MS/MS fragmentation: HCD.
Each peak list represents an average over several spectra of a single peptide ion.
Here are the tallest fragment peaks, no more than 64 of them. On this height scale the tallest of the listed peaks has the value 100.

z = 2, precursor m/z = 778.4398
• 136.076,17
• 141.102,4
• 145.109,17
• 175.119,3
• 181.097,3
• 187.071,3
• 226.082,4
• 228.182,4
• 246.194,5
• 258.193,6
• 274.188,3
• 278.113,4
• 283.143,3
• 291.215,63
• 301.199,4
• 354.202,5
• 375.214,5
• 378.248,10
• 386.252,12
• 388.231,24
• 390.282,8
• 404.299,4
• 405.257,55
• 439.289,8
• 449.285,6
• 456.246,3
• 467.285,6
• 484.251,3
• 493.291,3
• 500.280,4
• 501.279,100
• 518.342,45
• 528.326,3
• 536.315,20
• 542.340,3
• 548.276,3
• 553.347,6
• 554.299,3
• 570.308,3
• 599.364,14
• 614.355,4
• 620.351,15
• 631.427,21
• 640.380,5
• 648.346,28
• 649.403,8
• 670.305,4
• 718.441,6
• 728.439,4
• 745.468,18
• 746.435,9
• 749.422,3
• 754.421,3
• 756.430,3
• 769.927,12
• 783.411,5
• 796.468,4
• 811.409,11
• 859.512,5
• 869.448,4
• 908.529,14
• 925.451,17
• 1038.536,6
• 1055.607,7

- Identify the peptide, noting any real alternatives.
  1. [+144.1021]-LQDFYNLLNK[+144.1021]: 99%

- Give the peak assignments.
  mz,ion
501.279,b3
291.215,y1
405.257,y2
518.342,y3
648.346,b4
388.231,y2-NH3
631.427,y4
745.468,y5
145.109,whole tag
136.076,imm(Y)
925.451,b6
620.351,a4
908.529,y6
769.927,p-NH3++
386.252,b2
811.409,b5
1055.607,y7
258.193,b1
1038.536,b7
783.411,a5
278.113,int. YN
728.439,y5-NH3
484.251,b3-NH3
274.188,y1-NH3

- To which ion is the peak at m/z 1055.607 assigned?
  Ion: y7. m/z: 1055.607. Corresponds to the last 7 residues (FYNLLNK), charge 1+.